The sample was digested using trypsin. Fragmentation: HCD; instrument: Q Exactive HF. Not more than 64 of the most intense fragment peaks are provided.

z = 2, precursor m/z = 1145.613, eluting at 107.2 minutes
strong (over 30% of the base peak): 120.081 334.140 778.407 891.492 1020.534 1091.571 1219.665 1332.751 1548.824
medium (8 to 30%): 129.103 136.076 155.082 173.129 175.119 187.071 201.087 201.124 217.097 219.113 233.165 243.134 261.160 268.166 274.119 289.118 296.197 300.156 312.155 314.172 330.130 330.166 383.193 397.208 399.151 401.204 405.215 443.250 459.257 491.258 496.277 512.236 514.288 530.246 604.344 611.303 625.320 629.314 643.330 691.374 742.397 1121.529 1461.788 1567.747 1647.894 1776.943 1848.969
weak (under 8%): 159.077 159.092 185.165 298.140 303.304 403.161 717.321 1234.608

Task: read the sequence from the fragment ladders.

Precursor record: m/z 1145.613 | charge 2+ | neutral mass 2289.211 Da.

y ions: C-terminus first, starting mass water plus a proton (19.018):
y1 175.119: +156.101 = R
y? 491.258: +316.139 = a gap that fits C(+57.02) + R (order open)
y? 604.344: +113.086 = L/I
y? 691.374: +87.030 = S
y? 778.407: +87.033 = S
y? 891.492: +113.085 = L/I
y? 1020.534: +129.042 = E
y? 1091.571: +71.037 = A
y? 1219.665: +128.094 = K
y? 1332.751: +113.086 = L/I
y? 1461.788: +129.037 = E
y? 1548.824: +87.036 = S
y? 1647.894: +99.070 = V
y? 1776.943: +129.049 = E
From the last y ion to the whole peptide (MH+): 513.28 = an unassigned stretch

The b ladder begins at 1.007 (a proton) and is read from the N-terminus:
b2 201.124: +200.117 = a gap that fits L/I + S, or T + V (order open)
b4 443.250: +242.126 = a gap that fits E + L/I, or K + N (order open)
b5 514.288: +71.038 = A
b6 643.330: +129.042 = E
b7 742.397: +99.067 = V

From these steps alone: [gap 200.117][gap 242.126]AEVSELKAELSSL[gap 316.139]R. L stands for leucine or isoleucine, which have the same mass.

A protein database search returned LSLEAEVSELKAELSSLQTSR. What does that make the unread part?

The gap of 200.117 is LS, calculated 200.116.
The gap of 242.126 is LE, calculated 242.127.
The gap of 316.139 is QTS, calculated 316.138.
Its calculated mass is 2289.206 Da, and the precursor gives 2289.211.

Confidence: very high
Assigned peaks:
- 1091.571: y10
- 1219.665: y11
- 1548.824: y14
- 1332.751: y12
- 1020.534: y9
- 778.407: y7
- 891.492: y8
- 296.197: b3-H2O
- 201.124: b2
- 330.166: internal SLE
- 401.204: internal SLEA
- 175.119: y1
- 1647.894: y15
- 243.134: internal LE
- 1461.788: y13
- 201.087: internal EA
- 173.129: a2
- 443.250: b4
- 314.172: internal LEA
- 643.330: b6
- 491.258: y4
- 691.374: y6
- 330.130: internal EAE
- 312.155: internal SLE-H2O
- 514.288: b5
- 625.320: b6-H2O
- 300.156: internal AEV
- 1776.943: y16
- 496.277: b5-H2O
- 742.397: b7
- 604.344: y5